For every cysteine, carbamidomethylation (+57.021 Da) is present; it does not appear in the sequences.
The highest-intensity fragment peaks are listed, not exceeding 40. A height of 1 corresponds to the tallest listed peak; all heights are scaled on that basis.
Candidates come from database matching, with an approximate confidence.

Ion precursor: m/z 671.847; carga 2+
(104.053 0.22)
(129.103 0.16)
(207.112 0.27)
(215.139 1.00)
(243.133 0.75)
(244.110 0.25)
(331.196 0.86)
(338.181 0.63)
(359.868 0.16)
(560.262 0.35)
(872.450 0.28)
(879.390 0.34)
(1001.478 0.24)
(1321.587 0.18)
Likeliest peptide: ELVEAIQNDPSK (prob. 0.90)
Formula: C57H95N15O22
Theoretical neutral mass: 1341.6776 Da
Bond coverage: 5 of 11
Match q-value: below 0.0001
From protein: Zinc metalloprotease ZmpB (zmpB, Q9L7Q2)
Species: Streptococcus pneumoniae
Order not shown by the fragments: E1-L2, A5-Q7, N8-D9, P10-K12
Annotation: y1-H2O = 129.10; a2 = 215.14; b2 = 243.13; y3 = 331.20; y5 = 560.26; y8 = 872.45; y9 = 1001.48

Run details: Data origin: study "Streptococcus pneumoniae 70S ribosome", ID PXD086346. This sample is of Streptococcus pneumoniae TIGR4 origin. Sample details: strain: TIGR4; material: purified 70S ribosome; extract: in-gel trypsin digest, three gel slices. Proteolytic enzyme: trypsin. What were the spectra measured on? Q Exactive HF.